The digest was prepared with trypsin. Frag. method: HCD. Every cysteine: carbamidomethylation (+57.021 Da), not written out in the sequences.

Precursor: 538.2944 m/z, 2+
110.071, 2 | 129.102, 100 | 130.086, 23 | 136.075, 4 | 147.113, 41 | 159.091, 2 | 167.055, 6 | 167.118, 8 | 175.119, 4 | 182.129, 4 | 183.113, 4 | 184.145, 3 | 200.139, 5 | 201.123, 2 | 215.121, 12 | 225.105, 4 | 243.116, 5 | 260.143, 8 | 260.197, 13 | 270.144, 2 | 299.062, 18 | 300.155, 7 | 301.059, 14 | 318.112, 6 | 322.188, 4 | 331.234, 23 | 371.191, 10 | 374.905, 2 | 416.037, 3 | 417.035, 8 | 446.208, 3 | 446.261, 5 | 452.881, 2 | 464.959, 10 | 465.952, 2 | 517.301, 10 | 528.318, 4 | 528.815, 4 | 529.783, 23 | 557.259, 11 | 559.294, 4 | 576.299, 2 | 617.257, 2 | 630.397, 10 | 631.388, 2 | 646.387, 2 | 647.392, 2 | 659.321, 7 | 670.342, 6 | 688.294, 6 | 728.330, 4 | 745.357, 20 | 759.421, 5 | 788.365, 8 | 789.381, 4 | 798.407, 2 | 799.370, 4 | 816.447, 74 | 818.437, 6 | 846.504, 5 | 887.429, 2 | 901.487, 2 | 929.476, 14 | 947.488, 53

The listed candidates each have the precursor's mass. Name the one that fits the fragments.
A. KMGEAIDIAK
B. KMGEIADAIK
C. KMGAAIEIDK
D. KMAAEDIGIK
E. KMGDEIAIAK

B
Ion types: b and y; matched: 10 for A, 13 for B, 6 for C, 6 for D and 8 for E.

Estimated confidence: high, 99%
Labelled peaks:
  129.10 y1-H2O
  130.09 y1-NH3
  147.11 y1
  243.12 b2-NH3
  260.14 b2
  260.20 y2
  300.16 internal-GEI
  318.11 internal-MGE
  331.23 y3
  371.19 internal-GEIA
  446.21 b4
  446.26 y4
  517.30 y5
  529.78 p-NH3++
  559.29 b5
  728.33 b7-NH3
  745.36 b7
  759.42 y7
  799.37 b8-NH3
  816.45 y8
  901.49 a9
  929.48 b9
  947.49 y9